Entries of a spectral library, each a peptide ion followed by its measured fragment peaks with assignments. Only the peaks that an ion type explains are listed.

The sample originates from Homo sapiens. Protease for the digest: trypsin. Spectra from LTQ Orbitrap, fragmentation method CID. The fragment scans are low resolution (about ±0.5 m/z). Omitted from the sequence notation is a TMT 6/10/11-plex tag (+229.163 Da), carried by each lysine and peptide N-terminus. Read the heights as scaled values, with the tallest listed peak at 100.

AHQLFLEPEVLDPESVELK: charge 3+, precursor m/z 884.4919
340.1	4	b4^2+
376.3	21	y1
377.2	5	y1 13C
413.7	6	b5^2+
489.3	22	y2
490.4	4	y2 13C
515.8	36	y7^2+
534.8	31	b7^2+
573.4	5	y8^2+
583.4	4	b8^2+
648.0	20	b9^2+
697.2	33	b10^2+
717.4	11	y4
718.2	5	y4 13C
754.2	67	b11^2+
792.3	39	y12^2+
804.4	17	y5
805.5	3	y5 13C
811.3	100	b12^2+
826.3	5	b5
924.7	20	b14^2+
933.5	4	y6
939.6	9	b6
967.8	7	b15^2+
1008.9	66	b16-18^2+ or b16-17^2+
1012.4	5	y7-18
1013.6	3	y7-18 13C
1017.6	21	b16^2+
1030.5	100	y7
1031.5	61	y7 13C
1068.5	58	b7
1069.5	31	b7 13C
1081.9	10	b17^2+
1139.1	74	b18^2+
1145.5	36	y8
1146.5	32	y8 13C
1258.6	18	y9
1259.7	18	y9 13C
1357.6	6	y10
1393.6	4	b10
1506.7	5	b11
1507.9	3	b11 13C
1583.7	11	y12
1584.6	5	y12 13C
1621.8	16	b12
1622.8	15	b12 13C
Estimated confidence: confident, 99%

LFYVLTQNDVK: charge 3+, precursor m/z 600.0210
352.6	9	y4^2+
359.1	4	y1-17
376.1	85	y1
377.0	12	y1 13C
408.1	8	y5-17^2+ or y5-18^2+
417.0	11	y5^2+
433.2	11	b5^2+
467.3	7	y6^2+
475.1	43	y2
476.1	12	y2 13C
483.8	18	b6^2+
564.2	10	y8-18^2+
572.2	11	y3-18
590.4	14	y3
662.3	45	b9^2+
704.1	51	y4
705.2	8	y4 13C
712.0	100	b10^2+
752.4	22	b4
865.4	28	b5
866.3	10	b5 13C
966.7	9	b6
1094.6	5	b7
Estimated confidence: confident, 99%